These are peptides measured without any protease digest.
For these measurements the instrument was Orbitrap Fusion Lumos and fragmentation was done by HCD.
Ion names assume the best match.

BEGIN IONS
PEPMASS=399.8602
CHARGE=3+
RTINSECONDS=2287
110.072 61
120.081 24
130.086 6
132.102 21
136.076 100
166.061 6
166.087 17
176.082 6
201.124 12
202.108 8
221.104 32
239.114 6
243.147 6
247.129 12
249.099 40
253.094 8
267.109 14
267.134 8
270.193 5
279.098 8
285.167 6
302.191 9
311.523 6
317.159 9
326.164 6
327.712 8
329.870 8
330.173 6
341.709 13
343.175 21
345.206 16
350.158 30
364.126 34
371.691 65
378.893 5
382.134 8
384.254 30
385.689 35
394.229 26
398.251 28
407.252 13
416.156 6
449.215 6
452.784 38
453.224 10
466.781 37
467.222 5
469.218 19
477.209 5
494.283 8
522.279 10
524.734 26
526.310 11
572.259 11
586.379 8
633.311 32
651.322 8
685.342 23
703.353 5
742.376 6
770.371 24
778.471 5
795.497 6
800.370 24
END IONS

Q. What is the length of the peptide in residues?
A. Its length is 9 residues.

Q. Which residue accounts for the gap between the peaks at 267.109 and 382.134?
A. The interval measures 115.025 and matches aspartate (D), residue mass 115.027.

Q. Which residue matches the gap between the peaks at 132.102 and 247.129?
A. The gap equals 115.027 and corresponds to aspartate (D), which has a residue mass of 115.027.

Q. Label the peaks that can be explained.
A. 110.072 (H immonium), 132.102 (y1), 136.076 (Y immonium), 239.114 (a2), 247.129 (y2), 249.099 (b2-H2O), 253.094 (int. HD), 267.109 (b2), 270.193 (int. IR), 279.098 (int. YD), 317.159 (b5-H2O 2+), 326.164 (b5 2+), 343.175 (y5-H2O 2+), 364.126 (b3-H2O), 382.134 (b3), 385.689 (b6-H2O 2+), 407.252 (int. IRH), 416.156 (int. HYD), 467.222 (b7-H2O 2+), 477.209 (b4-H2O), 522.279 (int. HDIR), 524.734 (b8-H2O 2+), 572.259 (int. RHYD), 633.311 (b5-H2O), 651.322 (b5), 685.342 (y5-H2O), 703.353 (y5), 770.371 (b6-H2O)

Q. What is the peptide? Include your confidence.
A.
1. EHDIRHYDL: near certain

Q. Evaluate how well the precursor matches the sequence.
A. m/z (calc) = 399.8598; error = +1.1 ppm.